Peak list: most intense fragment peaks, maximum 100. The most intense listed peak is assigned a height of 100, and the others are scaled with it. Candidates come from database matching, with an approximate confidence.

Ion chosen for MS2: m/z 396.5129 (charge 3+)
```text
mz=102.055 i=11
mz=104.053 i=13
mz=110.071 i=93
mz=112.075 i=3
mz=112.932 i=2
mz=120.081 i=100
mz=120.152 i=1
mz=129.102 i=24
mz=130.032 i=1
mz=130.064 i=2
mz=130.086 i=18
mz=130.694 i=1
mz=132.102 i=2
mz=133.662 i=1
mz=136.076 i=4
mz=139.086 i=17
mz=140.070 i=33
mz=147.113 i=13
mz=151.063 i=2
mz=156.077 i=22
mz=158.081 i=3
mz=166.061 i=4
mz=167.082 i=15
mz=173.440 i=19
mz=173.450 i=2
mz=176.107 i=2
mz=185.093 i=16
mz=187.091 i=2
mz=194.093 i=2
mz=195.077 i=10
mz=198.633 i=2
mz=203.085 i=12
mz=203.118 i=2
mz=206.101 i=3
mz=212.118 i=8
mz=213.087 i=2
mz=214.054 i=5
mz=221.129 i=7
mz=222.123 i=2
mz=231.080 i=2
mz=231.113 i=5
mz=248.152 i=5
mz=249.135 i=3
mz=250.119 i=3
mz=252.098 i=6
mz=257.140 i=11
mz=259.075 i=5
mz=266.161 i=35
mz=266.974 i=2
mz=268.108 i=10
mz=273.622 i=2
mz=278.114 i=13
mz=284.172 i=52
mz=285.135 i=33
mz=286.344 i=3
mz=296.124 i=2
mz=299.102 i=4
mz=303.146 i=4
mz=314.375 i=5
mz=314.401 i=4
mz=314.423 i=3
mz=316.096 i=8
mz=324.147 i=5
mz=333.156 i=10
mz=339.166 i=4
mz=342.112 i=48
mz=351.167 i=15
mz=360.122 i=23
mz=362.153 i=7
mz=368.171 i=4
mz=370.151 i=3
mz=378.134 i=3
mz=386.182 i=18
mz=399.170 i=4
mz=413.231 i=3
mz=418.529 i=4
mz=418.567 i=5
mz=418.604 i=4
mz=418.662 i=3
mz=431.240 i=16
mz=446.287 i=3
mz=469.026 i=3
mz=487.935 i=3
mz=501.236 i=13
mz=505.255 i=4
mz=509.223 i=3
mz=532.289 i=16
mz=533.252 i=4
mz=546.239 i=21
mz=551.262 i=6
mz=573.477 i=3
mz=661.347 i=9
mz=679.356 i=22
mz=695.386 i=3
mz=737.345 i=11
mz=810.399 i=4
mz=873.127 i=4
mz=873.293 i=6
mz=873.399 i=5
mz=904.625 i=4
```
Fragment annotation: 102.055 a1; 104.053 imm(M); 110.071 imm(H); 120.081 imm(F); 129.102 y1-H2O; 130.086 y1-NH3; 147.113 y1; 213.087 b2-H2O; 266.161 y2-H2O; 284.172 y2; 360.122 b3-H2O; 368.171 int(TFH-H2O); 378.134 b3; 386.182 int(TFH); 413.231 y3-H2O; 431.240 y3; 532.289 y4; 533.252 int(FTFH); 661.347 y5-H2O; 679.356 y5; 810.399 y6
Suggested sequence: ETM(ox)MFTFHK
Certainty: 99%
Modifications: oxidation on M3
Calculated monoisotopic mass: 1186.5151 Da
Error: +1.5 ppm
Share of listed intensity explained: 47%
Bonds covered: 6 of 8
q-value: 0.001
Organism: Homo sapiens
Stretches of unproven order: E1-M3

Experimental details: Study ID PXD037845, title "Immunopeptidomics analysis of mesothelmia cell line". Taxonomy: Homo sapiens. The analysis was done without digesting the sample with a protease. Mass spectrometer: Orbitrap Fusion.